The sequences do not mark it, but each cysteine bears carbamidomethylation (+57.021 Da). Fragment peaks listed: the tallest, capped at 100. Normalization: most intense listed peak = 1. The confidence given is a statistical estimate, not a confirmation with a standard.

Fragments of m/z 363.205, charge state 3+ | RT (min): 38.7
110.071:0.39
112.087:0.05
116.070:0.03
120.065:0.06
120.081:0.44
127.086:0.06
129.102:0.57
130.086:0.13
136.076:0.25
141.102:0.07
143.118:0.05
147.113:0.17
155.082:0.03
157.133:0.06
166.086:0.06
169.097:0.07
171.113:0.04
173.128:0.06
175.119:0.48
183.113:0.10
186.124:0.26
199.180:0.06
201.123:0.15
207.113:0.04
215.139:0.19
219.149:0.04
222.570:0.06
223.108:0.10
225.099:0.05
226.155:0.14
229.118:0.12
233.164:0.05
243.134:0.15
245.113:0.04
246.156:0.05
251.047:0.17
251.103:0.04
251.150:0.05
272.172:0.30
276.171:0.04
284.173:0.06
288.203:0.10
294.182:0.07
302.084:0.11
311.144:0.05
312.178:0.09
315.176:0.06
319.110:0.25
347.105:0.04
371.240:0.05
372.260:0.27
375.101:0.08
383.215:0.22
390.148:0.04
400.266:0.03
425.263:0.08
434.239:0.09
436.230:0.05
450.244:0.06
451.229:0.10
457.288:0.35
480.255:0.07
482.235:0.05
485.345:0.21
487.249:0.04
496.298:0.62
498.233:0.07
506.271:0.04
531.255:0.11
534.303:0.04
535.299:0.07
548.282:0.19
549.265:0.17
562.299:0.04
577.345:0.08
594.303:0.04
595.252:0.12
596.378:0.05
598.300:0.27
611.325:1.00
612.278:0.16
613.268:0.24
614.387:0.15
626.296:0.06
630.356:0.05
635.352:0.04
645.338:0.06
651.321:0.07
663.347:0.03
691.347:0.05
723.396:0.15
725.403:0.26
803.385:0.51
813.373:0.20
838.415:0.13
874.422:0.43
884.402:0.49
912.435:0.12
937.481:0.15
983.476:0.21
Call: RLTYEHLR
Conf.: highly likely
Modified residues: none | Molecular formula: C48H78N16O13 | Theoretical neutral mass: 1086.5934 Da | Matched intensity: 13% | Bonds covered: 5 of 7 | Neutral mass: 1086.593 Da | Order not shown by the fragments: R1-T3
Matched peaks: 110.071 imm(H) | 112.087 imm(R-NH3) | 127.086 b2-NH3++ | 136.076 imm(Y) | 175.119 y1+ | 186.124 b3++ | 288.203 y2+ | 371.240 b3+ | 425.263 y3+ | 534.303 b4+ | 635.352 a5+ | 645.338 b5-H2O+ | 663.347 b5+

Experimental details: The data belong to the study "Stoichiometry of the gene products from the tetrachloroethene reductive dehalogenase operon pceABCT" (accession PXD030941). Protein digestion was performed with trypsin. Measured on Orbitrap Exploris 480.